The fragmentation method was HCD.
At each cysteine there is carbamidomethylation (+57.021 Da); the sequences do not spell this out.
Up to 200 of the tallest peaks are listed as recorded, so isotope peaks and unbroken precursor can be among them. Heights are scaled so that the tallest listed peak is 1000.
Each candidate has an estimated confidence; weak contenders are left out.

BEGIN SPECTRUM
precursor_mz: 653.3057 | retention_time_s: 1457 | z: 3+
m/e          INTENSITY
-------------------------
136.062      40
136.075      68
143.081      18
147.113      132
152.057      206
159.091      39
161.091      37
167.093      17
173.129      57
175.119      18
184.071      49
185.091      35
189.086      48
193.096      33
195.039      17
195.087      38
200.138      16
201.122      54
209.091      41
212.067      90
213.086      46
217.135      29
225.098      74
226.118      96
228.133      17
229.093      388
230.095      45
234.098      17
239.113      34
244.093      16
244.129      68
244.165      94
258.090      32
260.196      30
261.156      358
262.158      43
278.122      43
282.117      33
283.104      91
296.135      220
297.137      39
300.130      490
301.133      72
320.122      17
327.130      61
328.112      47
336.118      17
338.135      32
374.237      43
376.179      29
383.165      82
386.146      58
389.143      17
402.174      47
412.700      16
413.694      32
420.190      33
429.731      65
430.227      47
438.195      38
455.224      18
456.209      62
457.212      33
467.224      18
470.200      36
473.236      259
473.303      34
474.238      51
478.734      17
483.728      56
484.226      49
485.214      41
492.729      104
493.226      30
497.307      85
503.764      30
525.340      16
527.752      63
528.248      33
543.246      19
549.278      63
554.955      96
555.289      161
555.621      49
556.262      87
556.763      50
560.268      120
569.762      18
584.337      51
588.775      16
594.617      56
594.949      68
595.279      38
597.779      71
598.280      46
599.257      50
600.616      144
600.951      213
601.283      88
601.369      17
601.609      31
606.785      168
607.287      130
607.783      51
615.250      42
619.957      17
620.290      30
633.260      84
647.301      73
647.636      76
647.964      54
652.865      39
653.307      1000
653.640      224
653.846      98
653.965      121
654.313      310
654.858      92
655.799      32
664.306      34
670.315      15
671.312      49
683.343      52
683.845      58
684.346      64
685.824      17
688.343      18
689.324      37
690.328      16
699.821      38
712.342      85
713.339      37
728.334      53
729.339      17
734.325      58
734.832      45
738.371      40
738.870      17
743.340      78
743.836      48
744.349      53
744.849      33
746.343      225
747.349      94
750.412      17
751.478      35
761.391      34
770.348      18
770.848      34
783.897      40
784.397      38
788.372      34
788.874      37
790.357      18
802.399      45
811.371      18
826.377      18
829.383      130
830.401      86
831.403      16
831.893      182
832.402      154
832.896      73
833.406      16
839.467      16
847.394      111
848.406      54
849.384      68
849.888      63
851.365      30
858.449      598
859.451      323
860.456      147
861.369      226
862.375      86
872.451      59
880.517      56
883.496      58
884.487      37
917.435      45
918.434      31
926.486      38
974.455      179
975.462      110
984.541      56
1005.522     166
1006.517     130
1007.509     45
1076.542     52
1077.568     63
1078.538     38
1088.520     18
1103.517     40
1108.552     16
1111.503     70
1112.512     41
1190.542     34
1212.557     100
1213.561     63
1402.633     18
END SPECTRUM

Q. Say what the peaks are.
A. y1 +K (147.113), y2 +N (261.156), y3 +D (376.179), y4 +P (473.236), y5 +S (560.268), y7 +DW (861.369), y8 +L (974.455), y9 +H (1111.503), y9^2 (556.262), y13^2 (788.372), y14^2 +S (831.893), y15^3 +H (600.616), b3 +TGH (296.135), b4 +S (383.165), b5 +S (470.200), b6 +Y (633.260), b7 +I (746.343), b8 +T (847.394), b9^2 +H (492.729), b10^2 +L (549.278), b11 +D (1212.557), b11^2 (606.785), b12^2 +W (699.821), b13^2 +S (743.340), b15^2 +PD (849.384), y2-17 (244.129), y4-18 (455.224), y4-17 (456.209), y5-17 (543.246), y8-18^2 (478.734), b3-18 (278.122), b6-18 (615.250), b7-18 (728.334), b8-18 (829.383), b9-18^2 (483.728), b11-18^2 (597.779), b13-18^2 (734.325), precursor-18^3 (647.301), precursor^3 (653.307), int. GH-28 (167.093), int. SP (185.091), int. GH (195.087), int. PD (213.086), int. HS (225.098), int. TH (239.113), int. GHS (282.117), int. SSY-18 (320.122), int. PDN (327.130), int. SSY (338.135), int. DWS (389.143), int. THLD (467.224), imm. Y (136.075), imm. W (159.091), y2 M+1 (262.158), b3 M+1 (297.137), y4-17 M+1 (457.212), y4 M+1 (474.238), b9-18^2 M+1 (484.226), b9^2 M+1 (493.226), y9^2 M+1 (556.763), b11-18^2 M+1 (598.280), y15^3 M+1 (600.951), y15^3 M+2 (601.283), b11^2 M+1 (607.287), b11^2 M+2 (607.783), precursor-18^3 M+1 (647.636), precursor^3 M+1 (653.640), b7-18 M+1 (729.339), b13-18^2 M+1 (734.832), b13^2 M+1 (743.836), b7 M+1 (747.349), y13^2 M+1 (788.874), y14^2 M+1 (832.402), y14^2 M+2 (832.896), b15^2 M+1 (849.888), y7 M+1 (862.375), y8 M+1 (975.462), y9 M+1 (1112.512), b11 M+1 (1213.561)

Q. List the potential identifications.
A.
* TGHSSYITHLDWSPDNK (almost certain)